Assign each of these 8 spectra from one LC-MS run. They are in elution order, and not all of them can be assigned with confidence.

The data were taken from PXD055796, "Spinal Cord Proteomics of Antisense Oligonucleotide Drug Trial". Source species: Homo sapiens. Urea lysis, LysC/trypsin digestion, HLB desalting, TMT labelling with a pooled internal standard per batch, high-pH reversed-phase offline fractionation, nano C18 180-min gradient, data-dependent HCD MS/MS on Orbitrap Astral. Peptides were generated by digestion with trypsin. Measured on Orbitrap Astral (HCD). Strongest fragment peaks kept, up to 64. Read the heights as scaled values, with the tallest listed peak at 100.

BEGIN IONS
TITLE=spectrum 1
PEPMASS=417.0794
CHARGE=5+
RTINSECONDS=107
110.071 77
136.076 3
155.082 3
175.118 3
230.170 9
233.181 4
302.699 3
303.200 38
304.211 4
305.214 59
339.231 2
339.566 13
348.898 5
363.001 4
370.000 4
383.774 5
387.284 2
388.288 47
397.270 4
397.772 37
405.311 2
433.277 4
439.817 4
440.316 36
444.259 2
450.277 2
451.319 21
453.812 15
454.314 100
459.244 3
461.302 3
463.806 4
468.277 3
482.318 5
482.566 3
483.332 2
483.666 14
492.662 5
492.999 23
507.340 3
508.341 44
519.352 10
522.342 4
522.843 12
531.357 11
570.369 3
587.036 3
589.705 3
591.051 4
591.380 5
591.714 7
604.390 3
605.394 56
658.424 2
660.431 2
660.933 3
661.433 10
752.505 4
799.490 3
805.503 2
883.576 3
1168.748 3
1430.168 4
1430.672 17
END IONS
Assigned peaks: H immonium (110.071), int(PG) (155.082), y3²⁺ (303.200), intact tag (305.214), b4³⁺ (348.898), b2²⁺ (397.772), y1 (451.319), b3²⁺ (454.314), b5³⁺ (492.999), y2 (508.341), y4²⁺ (519.352), b4²⁺ (522.843), int(HK[+304.2071]) (570.369), y3 (605.394)
ID: [+304.2071]-GK[+304.2071]LHK[+304.2071]PGK[+304.2071] (prob. 98%)

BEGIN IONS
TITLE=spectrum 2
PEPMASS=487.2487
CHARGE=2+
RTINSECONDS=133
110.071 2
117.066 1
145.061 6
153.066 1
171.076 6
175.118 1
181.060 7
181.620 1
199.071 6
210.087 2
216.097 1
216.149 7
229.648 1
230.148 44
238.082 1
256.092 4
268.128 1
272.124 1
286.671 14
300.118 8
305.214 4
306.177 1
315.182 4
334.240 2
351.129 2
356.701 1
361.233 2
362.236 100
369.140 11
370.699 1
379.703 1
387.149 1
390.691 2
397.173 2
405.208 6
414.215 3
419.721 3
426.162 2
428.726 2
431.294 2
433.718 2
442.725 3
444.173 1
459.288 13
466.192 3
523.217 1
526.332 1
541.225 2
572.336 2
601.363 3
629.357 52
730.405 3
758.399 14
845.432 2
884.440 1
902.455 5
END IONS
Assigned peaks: no assignments
ID: unidentified

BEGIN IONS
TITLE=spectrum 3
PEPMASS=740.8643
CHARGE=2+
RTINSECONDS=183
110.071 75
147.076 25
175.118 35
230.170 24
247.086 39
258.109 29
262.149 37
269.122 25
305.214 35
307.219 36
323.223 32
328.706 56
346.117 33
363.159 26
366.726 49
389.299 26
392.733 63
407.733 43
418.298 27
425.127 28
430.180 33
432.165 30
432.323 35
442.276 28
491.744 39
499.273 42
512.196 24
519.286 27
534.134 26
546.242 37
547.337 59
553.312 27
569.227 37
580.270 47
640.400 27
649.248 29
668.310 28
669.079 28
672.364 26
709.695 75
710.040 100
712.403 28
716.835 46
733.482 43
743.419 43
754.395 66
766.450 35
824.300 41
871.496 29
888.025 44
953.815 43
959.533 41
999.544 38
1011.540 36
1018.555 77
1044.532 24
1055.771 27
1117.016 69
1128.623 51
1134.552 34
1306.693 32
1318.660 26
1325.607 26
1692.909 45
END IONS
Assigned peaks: no assignments
ID: none found

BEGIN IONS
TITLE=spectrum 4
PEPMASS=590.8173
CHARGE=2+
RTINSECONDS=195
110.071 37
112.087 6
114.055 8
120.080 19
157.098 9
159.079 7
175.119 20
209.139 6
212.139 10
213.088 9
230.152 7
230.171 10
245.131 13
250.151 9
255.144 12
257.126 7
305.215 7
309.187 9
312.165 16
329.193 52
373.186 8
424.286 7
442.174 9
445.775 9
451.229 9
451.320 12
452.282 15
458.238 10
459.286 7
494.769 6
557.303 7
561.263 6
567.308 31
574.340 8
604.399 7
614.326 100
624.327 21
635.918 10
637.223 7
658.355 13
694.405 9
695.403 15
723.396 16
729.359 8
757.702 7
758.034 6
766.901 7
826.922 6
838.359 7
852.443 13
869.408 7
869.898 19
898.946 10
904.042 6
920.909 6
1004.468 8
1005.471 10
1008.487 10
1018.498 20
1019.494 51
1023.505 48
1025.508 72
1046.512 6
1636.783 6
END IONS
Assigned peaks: R-NH3 immonium (112.087), F immonium (120.080), y1 (175.119), y2-NH3 (255.144), intact tag (305.215), y3-NH3 (312.165), y3 (329.193), a1 (424.286), b1 (452.282), y4 (458.238), y5 (557.303), b2 (567.308), y6 (614.326), b3 (624.327), a4 (695.403), b4 (723.396), y7 (729.359), b5 (852.443)
ID: [+304.2071]-FDGVEGPR (prob. 99%)

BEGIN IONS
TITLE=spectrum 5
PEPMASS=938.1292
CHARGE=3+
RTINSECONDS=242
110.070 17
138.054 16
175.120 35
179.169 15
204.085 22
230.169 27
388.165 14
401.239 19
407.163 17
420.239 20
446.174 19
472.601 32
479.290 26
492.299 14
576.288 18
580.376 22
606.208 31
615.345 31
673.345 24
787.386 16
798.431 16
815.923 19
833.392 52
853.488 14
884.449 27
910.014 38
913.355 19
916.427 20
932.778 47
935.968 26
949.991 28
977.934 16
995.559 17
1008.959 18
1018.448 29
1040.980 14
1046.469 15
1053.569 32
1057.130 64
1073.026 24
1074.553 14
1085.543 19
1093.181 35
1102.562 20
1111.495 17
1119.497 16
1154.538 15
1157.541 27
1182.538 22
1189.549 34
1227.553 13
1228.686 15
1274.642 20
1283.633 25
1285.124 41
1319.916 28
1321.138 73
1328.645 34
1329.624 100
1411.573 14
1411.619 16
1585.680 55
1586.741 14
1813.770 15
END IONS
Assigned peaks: H immonium (110.070), y1 (175.120), b1 (420.239), y4 (576.288), y5 (673.345), y6 (787.386), b9²⁺ (815.923), b10²⁺ (884.449), y7 (916.427), y9 (1182.538), b6 (1228.686)
ID: [+304.2071]-DGFK[+304.2071]GDLC[+57.0215]EHEENPC[+57.0215]QLR (prob. 90%)

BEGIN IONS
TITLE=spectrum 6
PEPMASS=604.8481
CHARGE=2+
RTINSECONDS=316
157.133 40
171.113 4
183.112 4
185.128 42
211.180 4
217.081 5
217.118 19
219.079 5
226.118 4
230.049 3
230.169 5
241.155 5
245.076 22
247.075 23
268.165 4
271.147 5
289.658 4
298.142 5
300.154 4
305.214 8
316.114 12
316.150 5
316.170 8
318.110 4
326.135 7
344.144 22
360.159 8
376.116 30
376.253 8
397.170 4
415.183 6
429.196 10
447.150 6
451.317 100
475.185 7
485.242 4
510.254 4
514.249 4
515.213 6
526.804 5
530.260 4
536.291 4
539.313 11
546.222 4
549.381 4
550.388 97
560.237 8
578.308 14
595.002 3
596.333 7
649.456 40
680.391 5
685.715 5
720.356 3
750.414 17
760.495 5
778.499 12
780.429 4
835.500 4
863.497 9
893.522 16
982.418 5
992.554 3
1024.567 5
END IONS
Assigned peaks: intact tag (305.214), b3 (376.116), y1 (451.317), b4 (475.185), b5 (546.222), y2 (550.388), precursor-NH3²⁺ (596.333)
ID: [+42.0106]-MSDVAIVK[+304.2071] (prob. 65%)

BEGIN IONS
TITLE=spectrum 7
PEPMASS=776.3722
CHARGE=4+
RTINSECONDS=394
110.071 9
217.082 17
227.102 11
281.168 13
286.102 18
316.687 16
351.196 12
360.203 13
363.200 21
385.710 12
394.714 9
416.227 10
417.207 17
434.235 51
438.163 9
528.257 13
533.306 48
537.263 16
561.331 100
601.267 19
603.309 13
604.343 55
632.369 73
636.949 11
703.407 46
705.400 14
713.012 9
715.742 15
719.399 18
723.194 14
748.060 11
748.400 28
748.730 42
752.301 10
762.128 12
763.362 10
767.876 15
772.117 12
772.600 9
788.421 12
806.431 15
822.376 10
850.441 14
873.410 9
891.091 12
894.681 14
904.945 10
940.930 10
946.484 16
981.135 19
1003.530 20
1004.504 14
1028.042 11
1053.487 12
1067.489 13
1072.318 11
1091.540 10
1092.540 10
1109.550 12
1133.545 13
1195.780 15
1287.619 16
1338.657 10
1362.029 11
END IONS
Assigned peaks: int(TD) (217.082), int(PE) (227.102), y3 (363.200), y4-H2O (416.227), y4-NH3 (417.207), y4 (434.235), y5 (533.306), b4 (561.331), y6 (604.343), b5 (632.369), y7 (703.407), b6 (719.399), precursor-NH3⁴⁺ (772.117), b7-H2O (788.421), b7 (806.431), y8 (850.441), y18²⁺ (940.930), b9-H2O (1004.504), y10 (1067.489), b10-H2O (1091.540), b10-H2O+i (1092.540), b10 (1109.550)
ID: [+304.2071]-GAGAASSTDSLDTLSNGPEGC[+57.0215]M[+15.9949]VAVATSR (prob. 90%)

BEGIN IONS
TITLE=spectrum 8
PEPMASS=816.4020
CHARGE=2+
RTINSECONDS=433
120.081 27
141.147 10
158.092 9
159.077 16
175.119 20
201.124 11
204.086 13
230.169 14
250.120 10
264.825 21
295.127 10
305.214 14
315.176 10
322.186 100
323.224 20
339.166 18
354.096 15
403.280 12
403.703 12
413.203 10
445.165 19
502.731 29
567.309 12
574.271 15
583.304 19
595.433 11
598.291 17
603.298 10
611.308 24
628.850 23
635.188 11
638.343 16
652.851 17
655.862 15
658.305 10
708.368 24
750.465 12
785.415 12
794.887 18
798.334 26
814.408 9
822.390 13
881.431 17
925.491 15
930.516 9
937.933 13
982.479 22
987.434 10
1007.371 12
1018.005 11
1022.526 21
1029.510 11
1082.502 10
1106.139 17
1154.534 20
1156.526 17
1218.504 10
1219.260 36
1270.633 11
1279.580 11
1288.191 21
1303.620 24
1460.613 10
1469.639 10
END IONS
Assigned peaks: no assignments
ID: no reliable match